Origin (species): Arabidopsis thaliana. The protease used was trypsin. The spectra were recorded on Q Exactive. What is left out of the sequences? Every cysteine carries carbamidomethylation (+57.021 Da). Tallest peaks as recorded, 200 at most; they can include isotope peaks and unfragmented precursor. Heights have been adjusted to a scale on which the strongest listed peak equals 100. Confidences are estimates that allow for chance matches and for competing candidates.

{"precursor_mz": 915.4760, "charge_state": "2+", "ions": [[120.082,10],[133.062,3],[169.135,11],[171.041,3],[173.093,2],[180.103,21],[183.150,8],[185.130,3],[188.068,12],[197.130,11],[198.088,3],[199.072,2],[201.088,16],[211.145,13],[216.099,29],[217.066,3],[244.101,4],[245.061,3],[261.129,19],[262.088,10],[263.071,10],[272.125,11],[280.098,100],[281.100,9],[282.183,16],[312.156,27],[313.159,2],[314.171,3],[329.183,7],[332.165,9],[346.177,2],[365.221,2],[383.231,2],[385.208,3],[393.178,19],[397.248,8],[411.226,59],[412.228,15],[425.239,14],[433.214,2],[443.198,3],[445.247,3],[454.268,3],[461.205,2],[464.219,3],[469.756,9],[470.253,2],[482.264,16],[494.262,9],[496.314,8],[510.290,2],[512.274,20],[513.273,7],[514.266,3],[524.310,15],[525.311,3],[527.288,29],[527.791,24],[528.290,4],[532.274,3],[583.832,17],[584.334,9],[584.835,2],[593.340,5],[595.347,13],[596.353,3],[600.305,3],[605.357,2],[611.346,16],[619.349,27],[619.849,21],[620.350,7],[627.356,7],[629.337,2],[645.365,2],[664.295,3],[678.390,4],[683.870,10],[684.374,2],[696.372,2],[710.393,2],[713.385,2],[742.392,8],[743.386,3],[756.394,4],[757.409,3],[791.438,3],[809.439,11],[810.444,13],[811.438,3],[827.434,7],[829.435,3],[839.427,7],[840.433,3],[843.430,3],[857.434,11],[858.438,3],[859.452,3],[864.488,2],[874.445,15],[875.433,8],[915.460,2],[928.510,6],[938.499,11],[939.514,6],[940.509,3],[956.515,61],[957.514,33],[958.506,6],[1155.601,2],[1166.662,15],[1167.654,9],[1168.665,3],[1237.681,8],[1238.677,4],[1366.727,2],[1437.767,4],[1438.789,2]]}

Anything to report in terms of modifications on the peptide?
Yes. Modification list: oxidation on M16.

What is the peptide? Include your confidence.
{"VPVDISPTFPLAEALM(ox)N": "98%"}

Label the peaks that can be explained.
120.082 [immonium F]; 133.062 [y(1)]; 169.135 [a(2)]; 173.093 [internal AE-CO]; 183.150 [internal PL-CO]; 185.130 [internal LA]; 197.130 [b(2)]; 201.088 [internal AE]; 211.145 [internal PL]; 216.099 [y(2)-CH4SO]; 261.129 [internal LM(ox)]; 262.088 [y(2)-H2O]; 263.071 [y(2)-NH3]; 272.125 [internal AEA]; 280.098 [y(2)]; 281.100 [y(2) iso1]; 282.183 [internal PLA]; 312.156 [internal PVD]; 313.159 [internal PVD iso1]; 314.171 [internal LAE]; 329.183 [y(3)-CH4SO]; 332.165 [internal ALM(ox)]; 346.177 [internal PTF]; 383.231 [a(4)]; 385.208 [internal LAEA]; 393.178 [y(3)]; 411.226 [b(4)]; 412.228 [b(4) iso1]; 425.239 [internal PVDI]; 461.205 [internal EALM(ox)]; 464.219 [y(4)]; 482.264 [internal PLAEA]; 496.314 [a(5)]; 512.274 [internal PVDIS]; 513.273 [internal PVDIS iso1]; 524.310 [b(5)]; 525.311 [b(5) iso1]; 593.340 [b(6)-H2O]; 595.347 [internal PLAEAL]; 596.353 [internal PLAEAL iso1]; 600.305 [y(6)-CH4SO]; 611.346 [b(6)]; 627.356 [internal PTFPLA]; 664.295 [y(6)]; 713.385 [y(7)-CH4SO]; 791.438 [b(8)-H2O]; 809.439 [b(8)]; 810.444 [y(8)-CH4SO]; 874.445 [y(8)]; 938.499 [b(9)-H2O]; 956.515 [b(9)]; 957.514 [y(9)-CH4SO]; 1166.662 [b(11)]; 1237.681 [b(12)]; 1238.677 [b(12) iso1]; 1366.727 [b(13)]; 1437.767 [b(14)]

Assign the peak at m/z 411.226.
m/z 411.226 is labelled b(4), which refers to the first 4 residues (VPVD), charge 1+.